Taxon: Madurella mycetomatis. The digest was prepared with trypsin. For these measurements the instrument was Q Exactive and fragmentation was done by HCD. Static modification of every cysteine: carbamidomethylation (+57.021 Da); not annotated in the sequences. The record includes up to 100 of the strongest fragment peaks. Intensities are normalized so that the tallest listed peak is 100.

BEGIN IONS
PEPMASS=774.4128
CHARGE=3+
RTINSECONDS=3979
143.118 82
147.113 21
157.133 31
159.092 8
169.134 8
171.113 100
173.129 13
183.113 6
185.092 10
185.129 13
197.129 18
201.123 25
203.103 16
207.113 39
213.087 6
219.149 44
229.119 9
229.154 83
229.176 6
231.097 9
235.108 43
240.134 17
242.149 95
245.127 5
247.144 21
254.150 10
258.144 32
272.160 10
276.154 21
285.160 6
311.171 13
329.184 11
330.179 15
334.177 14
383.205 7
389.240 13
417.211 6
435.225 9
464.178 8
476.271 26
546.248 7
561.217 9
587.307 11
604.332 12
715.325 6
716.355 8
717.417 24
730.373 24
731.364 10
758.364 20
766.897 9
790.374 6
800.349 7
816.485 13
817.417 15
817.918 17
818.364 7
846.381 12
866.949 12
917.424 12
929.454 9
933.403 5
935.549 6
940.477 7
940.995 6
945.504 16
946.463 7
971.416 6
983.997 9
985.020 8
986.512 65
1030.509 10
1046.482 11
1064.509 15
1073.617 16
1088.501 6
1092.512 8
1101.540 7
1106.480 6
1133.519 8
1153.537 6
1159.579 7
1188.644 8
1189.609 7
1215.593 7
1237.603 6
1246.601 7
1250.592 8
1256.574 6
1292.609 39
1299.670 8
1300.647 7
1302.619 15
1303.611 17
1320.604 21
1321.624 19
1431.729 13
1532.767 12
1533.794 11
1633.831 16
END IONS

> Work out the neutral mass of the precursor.
By the relation M = (m/z − 1.00728) × 3, M is 2320.217 Da.

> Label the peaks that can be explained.
147.113 y1 +K; 276.154 y2 +E; 389.240 y3 +I; 476.271 y4 +S; 604.332 y5 +Q; 717.417 y6 +L; 816.485 y7 +V; 1073.617 y9 +KE; 1188.644 y10 +D; 1431.729 y12 +DQ; 1532.767 y13 +T; 766.897 y13(2+); 1633.831 y14 +T; 817.417 y14(2+); 866.949 y15(2+) +V; 940.477 y16(2+) +F; 983.997 y17(2+) +S; 171.113 b2 +GL; 242.149 b3 +A; 258.144 y2-H2O; 587.307 y5-NH3; 1299.670 y11-NH3; 143.118 a2; 254.150 int(AIS-H2O); 272.160 int(AIS); 311.171 int(LQS-H2O); 329.184 int(LQS); 334.177 int(SFV); 435.225 int(SFVT); 817.918 y14(2+) M+1

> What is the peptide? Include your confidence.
{"GLAISFVTTDQDKEVLQSIEK": "almost certain"}